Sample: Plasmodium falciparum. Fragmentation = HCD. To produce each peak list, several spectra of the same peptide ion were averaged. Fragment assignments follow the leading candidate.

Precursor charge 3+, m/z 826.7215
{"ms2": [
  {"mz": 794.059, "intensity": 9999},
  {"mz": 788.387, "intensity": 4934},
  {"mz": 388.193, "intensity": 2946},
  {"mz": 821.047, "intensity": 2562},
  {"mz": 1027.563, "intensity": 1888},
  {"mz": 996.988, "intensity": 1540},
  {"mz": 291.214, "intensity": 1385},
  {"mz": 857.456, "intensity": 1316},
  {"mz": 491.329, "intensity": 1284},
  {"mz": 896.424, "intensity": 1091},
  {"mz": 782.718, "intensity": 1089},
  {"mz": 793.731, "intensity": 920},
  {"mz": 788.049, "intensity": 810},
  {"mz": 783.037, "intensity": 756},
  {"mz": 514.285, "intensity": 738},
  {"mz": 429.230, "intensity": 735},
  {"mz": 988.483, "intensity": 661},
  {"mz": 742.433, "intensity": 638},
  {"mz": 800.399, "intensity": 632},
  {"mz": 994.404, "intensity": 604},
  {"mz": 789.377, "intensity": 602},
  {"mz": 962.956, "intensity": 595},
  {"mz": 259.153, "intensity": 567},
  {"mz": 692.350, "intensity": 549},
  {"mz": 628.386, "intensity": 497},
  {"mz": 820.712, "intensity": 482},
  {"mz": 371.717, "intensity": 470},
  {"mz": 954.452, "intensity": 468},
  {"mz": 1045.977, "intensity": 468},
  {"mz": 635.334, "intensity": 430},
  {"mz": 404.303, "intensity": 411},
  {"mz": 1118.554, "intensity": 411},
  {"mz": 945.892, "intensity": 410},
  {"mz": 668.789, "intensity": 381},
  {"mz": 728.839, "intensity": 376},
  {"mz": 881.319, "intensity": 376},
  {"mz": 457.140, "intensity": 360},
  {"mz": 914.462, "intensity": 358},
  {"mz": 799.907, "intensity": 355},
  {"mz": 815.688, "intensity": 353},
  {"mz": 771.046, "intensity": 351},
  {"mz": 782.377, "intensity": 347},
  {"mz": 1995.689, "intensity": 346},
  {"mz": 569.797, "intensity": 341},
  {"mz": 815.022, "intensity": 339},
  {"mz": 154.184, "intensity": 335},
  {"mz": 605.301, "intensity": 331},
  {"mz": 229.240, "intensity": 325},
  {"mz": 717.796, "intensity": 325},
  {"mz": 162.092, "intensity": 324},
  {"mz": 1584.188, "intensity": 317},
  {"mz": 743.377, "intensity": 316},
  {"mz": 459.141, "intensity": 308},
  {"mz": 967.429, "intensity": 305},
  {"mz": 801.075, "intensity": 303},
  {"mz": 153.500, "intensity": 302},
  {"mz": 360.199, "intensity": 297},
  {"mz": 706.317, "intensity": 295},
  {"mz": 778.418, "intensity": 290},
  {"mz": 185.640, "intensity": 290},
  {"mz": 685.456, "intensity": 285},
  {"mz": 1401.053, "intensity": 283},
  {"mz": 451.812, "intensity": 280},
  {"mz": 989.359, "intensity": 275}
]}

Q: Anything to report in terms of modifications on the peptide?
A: Yes. Modification entry: an iTRAQ 4-plex tag on the N-terminus, phosphorylation on S4 and an iTRAQ 4-plex tag on K19.

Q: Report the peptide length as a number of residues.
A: 19 residues.

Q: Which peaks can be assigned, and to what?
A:
259.15	b1
291.21	y1
360.20	a2
371.72	y5^2+
388.19	b2
404.30	y2
429.23	y6^2+
491.33	y3
514.29	y8^2+
569.80	y9-NH3^2+
628.39	y4
635.33	y10^2+
692.35	y11^2+
742.43	y5
794.06	precursor-H3PO4^3+
820.71	precursor-H2O^3+
821.05	precursor-NH3^3+
857.46	y6
881.32	b6
896.42	b7-H3PO4
994.40	b7
996.99	y17-H3PO4^2+
1027.56	y8
1045.98	y17^2+

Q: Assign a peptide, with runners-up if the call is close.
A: (itraq4)-NEPS(ph)NDITNNQGIDNHSLK(itraq4), confident

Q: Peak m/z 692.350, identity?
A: m/z 692.350 is due to y11^2+, that is, the last 11 residues (NNQGIDNHSLK), charge 2+.

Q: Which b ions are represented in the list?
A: b1, b2, b6 and b7.